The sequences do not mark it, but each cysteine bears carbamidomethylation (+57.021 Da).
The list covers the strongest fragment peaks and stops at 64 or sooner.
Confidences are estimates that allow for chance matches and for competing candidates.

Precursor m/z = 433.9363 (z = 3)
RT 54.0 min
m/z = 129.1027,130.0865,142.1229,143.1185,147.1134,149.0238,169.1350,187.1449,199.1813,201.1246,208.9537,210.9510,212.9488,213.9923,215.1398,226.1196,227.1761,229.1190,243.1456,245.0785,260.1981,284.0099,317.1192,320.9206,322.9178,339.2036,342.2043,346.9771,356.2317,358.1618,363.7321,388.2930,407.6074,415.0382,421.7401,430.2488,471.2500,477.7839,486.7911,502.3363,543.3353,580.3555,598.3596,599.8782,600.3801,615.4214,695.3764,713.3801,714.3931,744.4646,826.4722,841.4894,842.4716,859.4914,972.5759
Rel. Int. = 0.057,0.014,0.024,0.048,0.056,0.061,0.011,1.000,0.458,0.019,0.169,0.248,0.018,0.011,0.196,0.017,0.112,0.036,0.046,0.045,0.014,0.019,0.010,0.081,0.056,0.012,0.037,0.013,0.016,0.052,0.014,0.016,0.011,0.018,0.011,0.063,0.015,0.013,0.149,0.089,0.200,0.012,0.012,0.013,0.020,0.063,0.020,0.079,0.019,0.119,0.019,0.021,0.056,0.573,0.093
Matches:
* TLLIDELNKLK 99%
Monoisotopic mass: 1298.7810 Da
Precursor mass error: +4.7 ppm
Intensity explained: 78%
From protein: Anillin (ANLN, Q9NQW6)
Position in protein: 771-781
Taxon: Homo sapiens
Order not fixed by the main ion series: none
Peak annotations:
- y1, 147.1134
- y2, 260.1981
- y3, 388.2930
- y4, 502.3363
- y5, 615.4214
- y6, 744.4646
- y7, 859.4914
- y7++, 430.2488
- y8, 972.5759
- y8++, 486.7911
- y9++, 543.3353
- y10++, 599.8782
- b2, 215.1398
- y1-H2O, 129.1027
- y1-NH3, 130.0865
- y6-H2O++, 363.7321
- y7-NH3, 842.4716
- y7-NH3++, 421.7401
- y8-H2O++, 477.7839
- a2, 187.1449
- int(LL-CO), 199.1813
- int(ID-CO), 201.1246
- int(LL), 227.1761
- int(ID), 229.1190
- int(NK), 243.1456
- int(DE), 245.0785
- int(LID), 342.2043
- int(LNK), 356.2317
- int(IDE), 358.1618
- int(LIDE), 471.2500

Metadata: Biological source: Homo sapiens. The proteins underwent trypsin digestion. The spectra were recorded with HCD fragmentation.